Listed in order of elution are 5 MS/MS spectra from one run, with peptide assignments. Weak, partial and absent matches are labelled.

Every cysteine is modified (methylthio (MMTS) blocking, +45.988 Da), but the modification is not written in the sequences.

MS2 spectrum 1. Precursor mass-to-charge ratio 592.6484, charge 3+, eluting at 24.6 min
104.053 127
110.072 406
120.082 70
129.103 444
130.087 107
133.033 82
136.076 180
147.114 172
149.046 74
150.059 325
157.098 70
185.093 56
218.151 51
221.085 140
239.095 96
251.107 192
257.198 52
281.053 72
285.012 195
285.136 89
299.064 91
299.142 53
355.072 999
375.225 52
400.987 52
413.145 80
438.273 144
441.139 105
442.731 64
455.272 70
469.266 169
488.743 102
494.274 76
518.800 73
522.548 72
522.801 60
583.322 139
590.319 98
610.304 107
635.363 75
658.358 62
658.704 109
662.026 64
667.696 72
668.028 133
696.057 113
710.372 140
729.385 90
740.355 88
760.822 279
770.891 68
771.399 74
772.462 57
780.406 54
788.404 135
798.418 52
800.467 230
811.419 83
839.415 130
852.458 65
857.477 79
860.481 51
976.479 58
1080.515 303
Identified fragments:
mz,ion
147.114,y1 +K
218.151,y2 +A
740.355,y6
839.415,y7 +V
976.479,y8 +H
488.743,y8(2+)
800.467,b8
469.266,b9(2+) +H
518.800,b10(2+) +V
583.322,b11(2+) +E
129.103,y1-H2O
130.087,y1-NH3
770.891,b14-H2O(2+)
110.072,Imm-H
136.076,Imm-Y
771.399,b14-H2O(2+) isotope
Sequences that fit:
  RGITISTAHVEYETAK	0.90
Modified residues: none
Mass error: +1.1 ppm
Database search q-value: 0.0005
Protein's organism: Saccharomyces cerevisiae
Neutral mass: 1774.923 Da
Peptide ends: one end was not made by the enzyme

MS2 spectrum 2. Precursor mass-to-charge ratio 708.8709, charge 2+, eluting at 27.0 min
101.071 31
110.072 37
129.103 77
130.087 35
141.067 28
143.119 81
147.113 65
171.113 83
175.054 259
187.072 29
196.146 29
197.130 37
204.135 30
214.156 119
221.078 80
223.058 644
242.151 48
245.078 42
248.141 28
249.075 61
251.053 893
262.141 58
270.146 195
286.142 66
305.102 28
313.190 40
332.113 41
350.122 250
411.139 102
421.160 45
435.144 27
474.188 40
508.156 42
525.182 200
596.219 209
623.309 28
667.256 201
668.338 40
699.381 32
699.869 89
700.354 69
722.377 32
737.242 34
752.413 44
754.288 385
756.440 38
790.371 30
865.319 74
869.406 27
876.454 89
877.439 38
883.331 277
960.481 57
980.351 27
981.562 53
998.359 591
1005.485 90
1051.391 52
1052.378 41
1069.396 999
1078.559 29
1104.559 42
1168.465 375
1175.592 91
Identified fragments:
mz,ion
147.113,y1 +K
204.135,y2 +G
876.454,y9
1005.485,y10 +E
1104.559,y11 +V
1175.592,y12 +A
242.151,b2 +QI
313.190,b3 +A
129.103,y1-H2O
130.087,y1-NH3
101.071,a1
214.156,a2
699.869,parent-H2O(2+)
700.354,parent-NH3(2+)
Sequences that fit:
  QIAVEGDATTNLGK	0.50
  something unlisted	0.50
Neutral mass: 1415.727 Da

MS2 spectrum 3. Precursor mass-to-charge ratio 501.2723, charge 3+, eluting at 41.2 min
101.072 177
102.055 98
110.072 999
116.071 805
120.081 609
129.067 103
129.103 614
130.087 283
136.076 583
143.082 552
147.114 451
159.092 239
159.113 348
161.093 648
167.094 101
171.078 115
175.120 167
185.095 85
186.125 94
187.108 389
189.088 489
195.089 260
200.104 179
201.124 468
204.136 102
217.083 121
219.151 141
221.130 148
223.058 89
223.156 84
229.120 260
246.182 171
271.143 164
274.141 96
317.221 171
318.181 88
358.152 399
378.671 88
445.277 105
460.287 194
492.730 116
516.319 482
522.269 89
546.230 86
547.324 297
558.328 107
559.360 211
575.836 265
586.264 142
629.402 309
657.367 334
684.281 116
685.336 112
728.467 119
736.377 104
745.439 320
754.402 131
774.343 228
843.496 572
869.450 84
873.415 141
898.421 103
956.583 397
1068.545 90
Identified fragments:
mz,ion
147.114,y1 +K
246.182,y2 +V
317.221,y3 +A
159.113,y3(2+)
445.277,y4 +Q
516.319,y5 +A
629.402,y6 +L
728.467,y7 +V
843.496,y8 +D
956.583,y9 +I
547.324,y10(2+) +H
575.836,y11(2+) +G
657.367,y12(2+) +Y
189.088,b2 +ST
546.230,b5 +YGH
774.343,b7 +ID
873.415,b8 +V
129.103,y1-H2O
130.087,y1-NH3
171.078,b2-H2O
378.671,b7-H2O(2+)
161.093,a2
167.094,internal GH-CO
195.089,internal GH
200.104,internal AQ
201.124,internal ID-CO
229.120,internal ID
271.143,internal AQA
358.152,internal YGH
101.072,Imm-Q
110.072,Imm-H
136.076,Imm-Y
Sequences that fit:
  STYGHIDVLAQAVK	0.99
Modified residues: none
Mass error: +0.9 ppm
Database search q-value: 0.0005
Protein's organism: Saccharomyces cerevisiae
Neutral mass: 1500.795 Da
Peptide ends: one end was not made by the enzyme

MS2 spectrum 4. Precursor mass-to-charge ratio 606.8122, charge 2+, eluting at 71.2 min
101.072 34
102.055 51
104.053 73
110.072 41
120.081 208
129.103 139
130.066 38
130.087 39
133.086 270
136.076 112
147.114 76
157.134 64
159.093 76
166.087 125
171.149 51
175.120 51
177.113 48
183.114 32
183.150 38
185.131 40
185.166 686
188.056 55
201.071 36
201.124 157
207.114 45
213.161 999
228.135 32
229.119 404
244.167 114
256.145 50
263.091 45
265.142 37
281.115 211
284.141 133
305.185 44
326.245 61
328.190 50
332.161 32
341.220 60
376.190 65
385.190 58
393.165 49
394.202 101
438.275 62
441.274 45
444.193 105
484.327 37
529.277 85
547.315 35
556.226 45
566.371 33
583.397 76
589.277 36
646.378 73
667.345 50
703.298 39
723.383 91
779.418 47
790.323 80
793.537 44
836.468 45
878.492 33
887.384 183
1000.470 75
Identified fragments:
mz,ion
147.114,y1 +K
244.167,y2 +P
393.165,y3 +C
556.226,y4 +Y
703.298,y5 +F
790.323,y6 +S
887.384,y7 +P
444.193,y7(2+)
1000.470,y8 +L
213.161,b2 +IV
326.245,b3 +L
129.103,y1-H2O
130.087,y1-NH3
185.166,a2
332.161,internal PSF
120.081,Imm-F
136.076,Imm-Y
Sequences that fit:
  IVLPSFYCPK	0.99
Modified residues: only the fixed ones
Mass error: +1.3 ppm
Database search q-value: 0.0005
Protein's organism: Saccharomyces cerevisiae
Neutral mass: 1211.610 Da
Peptide ends: one end was not made by the enzyme

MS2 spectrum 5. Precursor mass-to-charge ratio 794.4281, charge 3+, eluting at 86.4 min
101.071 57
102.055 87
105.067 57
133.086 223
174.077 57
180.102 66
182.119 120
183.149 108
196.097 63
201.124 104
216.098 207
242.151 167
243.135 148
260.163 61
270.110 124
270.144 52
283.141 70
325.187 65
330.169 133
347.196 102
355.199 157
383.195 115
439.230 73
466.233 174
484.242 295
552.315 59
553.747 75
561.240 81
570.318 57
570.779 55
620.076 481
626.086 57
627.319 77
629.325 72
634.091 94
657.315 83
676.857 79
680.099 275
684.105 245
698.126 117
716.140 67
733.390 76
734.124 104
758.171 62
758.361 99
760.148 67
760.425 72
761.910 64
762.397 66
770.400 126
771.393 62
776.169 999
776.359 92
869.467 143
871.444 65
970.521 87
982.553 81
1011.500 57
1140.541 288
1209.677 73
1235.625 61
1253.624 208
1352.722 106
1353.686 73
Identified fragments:
mz,ion
260.163,y2 +QL
347.196,y3 +S
760.425,y8
270.110,b3 +DGP
383.195,b4 +I
484.242,b5 +T
1011.500,b10
1140.541,b11 +E
1253.624,b12 +L
242.151,y2-H2O
243.135,y2-NH3
330.169,y3-NH3
466.233,b5-H2O
1235.625,b12-H2O
355.199,a4
657.315,internal PSTIEE
101.071,Imm-Q
102.055,Imm-E
Sequences that fit:
  DGPITPSTIEELVLGVAAASISQL	0.90
Modified residues: none
Mass error: -4.7 ppm
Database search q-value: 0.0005
Protein's organism: Saccharomyces cerevisiae
Neutral mass: 2380.262 Da
Peptide ends: one end was not made by the enzyme

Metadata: This one is from Saccharomyces cerevisiae. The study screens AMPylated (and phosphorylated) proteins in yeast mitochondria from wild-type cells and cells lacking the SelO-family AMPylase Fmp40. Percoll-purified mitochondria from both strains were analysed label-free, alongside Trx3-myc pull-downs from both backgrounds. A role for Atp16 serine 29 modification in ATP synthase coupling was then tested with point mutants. Experimental condition: material: mitochondria; method: Orbitrap Exploris 480, DDA positive mode. The protease used was trypsin.